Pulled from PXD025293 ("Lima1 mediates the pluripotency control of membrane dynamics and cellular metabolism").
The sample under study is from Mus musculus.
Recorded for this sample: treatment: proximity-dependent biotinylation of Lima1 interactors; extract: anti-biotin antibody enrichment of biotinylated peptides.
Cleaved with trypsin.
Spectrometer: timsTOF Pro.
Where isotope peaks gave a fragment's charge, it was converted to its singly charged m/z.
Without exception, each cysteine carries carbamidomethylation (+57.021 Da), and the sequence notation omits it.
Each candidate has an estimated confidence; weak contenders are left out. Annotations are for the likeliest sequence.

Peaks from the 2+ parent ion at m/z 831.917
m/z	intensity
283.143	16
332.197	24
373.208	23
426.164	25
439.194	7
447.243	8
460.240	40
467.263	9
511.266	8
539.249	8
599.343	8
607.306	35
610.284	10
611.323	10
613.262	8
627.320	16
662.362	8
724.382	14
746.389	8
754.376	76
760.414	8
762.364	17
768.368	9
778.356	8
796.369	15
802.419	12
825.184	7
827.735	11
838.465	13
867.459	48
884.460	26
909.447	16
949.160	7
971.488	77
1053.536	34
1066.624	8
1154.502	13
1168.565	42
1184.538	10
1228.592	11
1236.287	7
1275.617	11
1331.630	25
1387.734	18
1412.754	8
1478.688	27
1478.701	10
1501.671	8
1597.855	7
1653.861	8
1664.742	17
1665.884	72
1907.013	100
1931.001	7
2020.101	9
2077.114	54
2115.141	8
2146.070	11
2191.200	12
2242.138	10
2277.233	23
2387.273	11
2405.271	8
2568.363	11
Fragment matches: b3 332.197; y3 373.208; int. FYD 426.164; y4 460.240; int. LFYD 539.249; y5 607.306; b5 610.284; y6 754.376; a6 768.368; b6-18 778.356; b6 796.369; y7 867.459; b7 909.447; y8 1053.536; y9 1168.565; y10 1331.630; y11 1478.701
Possible sequences:
  ALFYDWLFFSPEK	very high, 99%
Modifications: none; Molecular formula: C85H111N15O20; Calculated mass: 1661.8130 Da; Matched intensity: 36%; Bonds covered: 9 of 12; Species: Mus musculus; Neutral mass: 1661.819 Da; Residues the ladder does not order: A1-L2, P11-K13